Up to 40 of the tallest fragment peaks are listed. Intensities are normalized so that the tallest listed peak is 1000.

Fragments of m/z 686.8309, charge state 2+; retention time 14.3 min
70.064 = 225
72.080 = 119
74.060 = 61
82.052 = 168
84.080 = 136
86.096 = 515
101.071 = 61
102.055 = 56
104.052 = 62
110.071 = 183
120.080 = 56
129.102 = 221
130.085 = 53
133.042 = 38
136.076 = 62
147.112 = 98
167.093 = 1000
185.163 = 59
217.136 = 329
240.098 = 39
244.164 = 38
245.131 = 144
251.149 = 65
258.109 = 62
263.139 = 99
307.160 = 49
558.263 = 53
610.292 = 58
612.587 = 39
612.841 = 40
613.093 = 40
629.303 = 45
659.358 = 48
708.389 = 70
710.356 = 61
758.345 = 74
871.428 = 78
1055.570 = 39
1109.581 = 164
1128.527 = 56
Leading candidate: MIEQLEAGTHPF
Est. probability: 95%
Next best: n/a
Cleavages seen: 6 of 11; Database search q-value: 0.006; Protein match: 2,3-bisphosphoglycerate-independent phosphoglycerate mutase (ipgm-1, G5EFZ1); Order taken from the database: M1-I2, E3-Q4, G8-H10, P11-F12
Annotation:
70.064 = 225 "imm. P"
72.080 = 119 "?"
74.060 = 61 "imm. T"
82.052 = 168 "?"
84.080 = 136 "?"
86.096 = 515 "imm. L/I"
101.071 = 61 "imm. Q"
102.055 = 56 "imm. E"
104.052 = 62 "imm. M"
110.071 = 183 "imm. H"
120.080 = 56 "imm. F"
129.102 = 221 "?"
130.085 = 53 "?"
133.042 = 38 "?"
136.076 = 62 "?"
147.112 = 98 "?"
167.093 = 1000 "?"
185.163 = 59 "?"
217.136 = 329 "a2+"
240.098 = 39 "int EAG-H2O"
244.164 = 38 "?"
245.131 = 144 "b2+"
251.149 = 65 "?"
258.109 = 62 "int EAG"
263.139 = 99 "y2+"
307.160 = 49 "?"
558.263 = 53 "y5+"
610.292 = 58 "?"
612.587 = 39 "?"
612.841 = 40 "?"
613.093 = 40 "?"
629.303 = 45 "y6+"
659.358 = 48 "?"
708.389 = 70 "?"
710.356 = 61 "?"
758.345 = 74 "y7+"
871.428 = 78 "y8+"
1055.570 = 39 "?"
1109.581 = 164 "?"
1128.527 = 56 "y10+"

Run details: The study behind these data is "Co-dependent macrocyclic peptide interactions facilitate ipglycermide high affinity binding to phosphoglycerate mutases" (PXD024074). The sample was digested using trypsin. Spectra were acquired on 6550 iFunnel Q-TOF LC/MS.